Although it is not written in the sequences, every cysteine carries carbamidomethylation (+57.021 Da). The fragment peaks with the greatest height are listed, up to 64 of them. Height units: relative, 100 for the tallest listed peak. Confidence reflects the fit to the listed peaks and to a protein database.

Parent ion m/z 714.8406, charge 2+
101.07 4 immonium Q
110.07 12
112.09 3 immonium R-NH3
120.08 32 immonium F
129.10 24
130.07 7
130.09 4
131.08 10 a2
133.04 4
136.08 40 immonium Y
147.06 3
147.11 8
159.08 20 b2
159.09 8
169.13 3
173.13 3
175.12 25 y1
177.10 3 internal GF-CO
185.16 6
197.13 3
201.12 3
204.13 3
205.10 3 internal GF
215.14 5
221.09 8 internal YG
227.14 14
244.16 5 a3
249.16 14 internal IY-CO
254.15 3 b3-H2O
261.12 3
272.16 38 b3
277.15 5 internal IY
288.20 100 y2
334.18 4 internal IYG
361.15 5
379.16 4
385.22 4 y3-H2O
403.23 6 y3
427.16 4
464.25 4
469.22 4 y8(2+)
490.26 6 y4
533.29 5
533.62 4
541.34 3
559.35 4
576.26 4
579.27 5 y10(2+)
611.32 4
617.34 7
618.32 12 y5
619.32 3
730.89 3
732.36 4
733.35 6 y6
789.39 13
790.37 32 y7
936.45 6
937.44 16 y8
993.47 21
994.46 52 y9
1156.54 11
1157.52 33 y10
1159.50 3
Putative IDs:
- SAIYGFGDQSN[Deamidated]LR (confidence 99%)
Formula: C62H93N17O22
Calculated mass: 1427.6681 Da
Precursor error: -1.0 ppm
Explained intensity: 68%
From protein: Saccharopine dehydrogenase-like oxidoreductase (SCCPDH, Q8NBX0)
Species: Homo sapiens

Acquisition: Sample origin: Homo sapiens. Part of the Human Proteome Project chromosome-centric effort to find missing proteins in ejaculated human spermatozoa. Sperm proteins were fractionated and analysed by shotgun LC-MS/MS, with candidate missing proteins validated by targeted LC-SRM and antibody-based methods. Protein digestion was performed with trypsin. Dissociation method: HCD.